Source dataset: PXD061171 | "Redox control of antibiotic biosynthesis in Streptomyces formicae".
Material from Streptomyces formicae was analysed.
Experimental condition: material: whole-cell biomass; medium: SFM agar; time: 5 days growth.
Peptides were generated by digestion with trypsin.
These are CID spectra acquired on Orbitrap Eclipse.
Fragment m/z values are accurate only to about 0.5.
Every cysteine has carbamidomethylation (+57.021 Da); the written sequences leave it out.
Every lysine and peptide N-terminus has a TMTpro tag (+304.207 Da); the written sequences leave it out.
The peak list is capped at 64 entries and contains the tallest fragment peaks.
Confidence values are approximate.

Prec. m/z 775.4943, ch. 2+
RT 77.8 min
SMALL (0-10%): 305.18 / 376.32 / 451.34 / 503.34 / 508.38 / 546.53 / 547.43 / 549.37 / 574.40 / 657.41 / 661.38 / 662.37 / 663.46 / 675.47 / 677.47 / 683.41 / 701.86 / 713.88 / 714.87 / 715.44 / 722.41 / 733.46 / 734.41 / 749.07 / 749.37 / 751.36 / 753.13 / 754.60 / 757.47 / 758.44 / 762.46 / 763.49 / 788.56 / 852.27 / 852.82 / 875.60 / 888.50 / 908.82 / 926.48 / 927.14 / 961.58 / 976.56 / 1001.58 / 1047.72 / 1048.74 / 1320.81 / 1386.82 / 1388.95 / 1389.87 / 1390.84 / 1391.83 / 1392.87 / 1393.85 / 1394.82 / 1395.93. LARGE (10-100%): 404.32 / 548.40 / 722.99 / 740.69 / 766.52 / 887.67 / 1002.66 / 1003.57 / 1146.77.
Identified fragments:
* 451.34 = y1
* 548.40 = y2
* 663.46 = y3
* 762.46 = y4
* 875.60 = y5
* 976.56 = y6
* 1047.72 = y7
* 1146.77 = y8
* 404.32 = b1
* 503.34 = b2
* 574.40 = b3
* 675.47 = b4
* 788.56 = b5
* 887.67 = b6
* 1002.66 = b7
* 657.41 = b4-H2O
* 376.32 = a1
* 766.52 = prec-H2O 2+
* 549.37 = y2 iso1
* 763.49 = y4 iso1
* 888.50 = b6 iso1
* 1003.57 = b7 iso1
* 1048.74 = y7 iso1
Top candidate: VVATLVDPK, probability 99%
Modifications: only the fixed ones
Molecular formula: C59[13C]14H126N12[15N]4O19
Monoisotopic mass: 1548.9736 Da
Explained intensity: 64%
Backbone bonds with an ion: 8 of 8
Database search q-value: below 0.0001
Protein match: Secreted protein (KY5_1452c, A0A291Q3X7)
Organism: Streptomyces formicae